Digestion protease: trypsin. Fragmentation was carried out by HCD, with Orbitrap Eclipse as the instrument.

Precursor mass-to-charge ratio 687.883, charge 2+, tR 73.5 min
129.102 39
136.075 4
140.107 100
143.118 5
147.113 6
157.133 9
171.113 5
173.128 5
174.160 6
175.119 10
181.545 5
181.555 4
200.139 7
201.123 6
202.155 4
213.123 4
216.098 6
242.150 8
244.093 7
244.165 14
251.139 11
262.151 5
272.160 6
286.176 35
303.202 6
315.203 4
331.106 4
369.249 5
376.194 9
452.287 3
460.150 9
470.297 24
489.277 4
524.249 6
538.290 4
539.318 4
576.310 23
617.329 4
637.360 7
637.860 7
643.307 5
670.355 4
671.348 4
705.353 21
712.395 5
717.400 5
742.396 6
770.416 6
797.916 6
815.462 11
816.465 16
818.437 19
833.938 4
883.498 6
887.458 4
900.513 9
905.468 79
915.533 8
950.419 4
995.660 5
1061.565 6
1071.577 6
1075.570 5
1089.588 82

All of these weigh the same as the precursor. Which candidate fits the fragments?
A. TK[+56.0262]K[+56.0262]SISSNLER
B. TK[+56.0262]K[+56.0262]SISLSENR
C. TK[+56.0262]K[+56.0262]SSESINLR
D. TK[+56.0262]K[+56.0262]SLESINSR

Answer D: TK[+56.0262]K[+56.0262]SLESINSR. Matching the b and y ions to the spectrum gives 8 for A, 8 for B, 7 for C and 12 for D.

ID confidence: 0.90
Assigned peaks:
- 173.13: internal-SL-CO
- 175.12: y1
- 201.12: internal-SL
- 244.17: internal-K[+56.0262]S-CO
- 262.15: y2
- 272.16: internal-K[+56.0262]S
- 286.18: b2
- 369.25: internal-K[+56.0262]K[+56.0262]
- 376.19: y3
- 452.29: b3-H2O
- 470.30: b3
- 489.28: y4
- 539.32: b4-H2O
- 576.31: y5
- 637.36: y10 2+
- 637.86: y10 2+ isotope
- 705.35: y6
- 818.44: y7
- 887.46: y8-H2O
- 905.47: y8
- 1071.58: y9-H2O
- 1089.59: y9